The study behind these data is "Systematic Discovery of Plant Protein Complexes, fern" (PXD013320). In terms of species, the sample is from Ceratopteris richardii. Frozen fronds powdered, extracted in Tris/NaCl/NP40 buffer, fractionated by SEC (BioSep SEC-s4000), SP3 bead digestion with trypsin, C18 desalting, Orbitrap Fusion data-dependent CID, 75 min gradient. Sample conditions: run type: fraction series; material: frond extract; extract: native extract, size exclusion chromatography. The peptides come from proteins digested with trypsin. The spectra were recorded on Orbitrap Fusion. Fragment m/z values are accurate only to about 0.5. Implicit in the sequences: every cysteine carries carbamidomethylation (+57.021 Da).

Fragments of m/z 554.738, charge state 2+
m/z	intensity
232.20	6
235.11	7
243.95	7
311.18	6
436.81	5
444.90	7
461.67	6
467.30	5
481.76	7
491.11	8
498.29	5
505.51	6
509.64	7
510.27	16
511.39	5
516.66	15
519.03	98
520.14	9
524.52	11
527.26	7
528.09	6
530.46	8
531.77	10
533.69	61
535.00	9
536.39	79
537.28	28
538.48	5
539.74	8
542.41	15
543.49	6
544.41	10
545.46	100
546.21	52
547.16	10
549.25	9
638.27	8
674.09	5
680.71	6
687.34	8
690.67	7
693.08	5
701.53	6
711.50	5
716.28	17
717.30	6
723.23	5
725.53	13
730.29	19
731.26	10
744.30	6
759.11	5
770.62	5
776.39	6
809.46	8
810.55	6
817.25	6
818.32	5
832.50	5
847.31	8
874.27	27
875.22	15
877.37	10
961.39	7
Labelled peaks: 232.20 [y2] | 510.27 [y4] | 730.29 [y6] | 817.25 [y7] | 874.27 [y8] | 961.39 [y9] | 235.11 [b2] | 877.37 [b8] | 744.30 [b7-18] | 545.46 [p-18(2+)] | 511.39 [y4 iso1] | 731.26 [y6 iso1] | 875.22 [y8 iso1]
Top candidate: FSGSGYYDGR, probability 85%; or other, probability 15%
Calculated monoisotopic mass: 1107.4621 Da
Intensity explained: 26%
Cleavages seen: 6 of 9
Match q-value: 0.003
Protein match: Ribulose bisphosphate carboxylase small subunit, chloroplastic (RBCS, A0A8T2U4L6)
Residues: 113-122
Taxon: Ceratopteris richardii
Peptide ends: one end was not made by the enzyme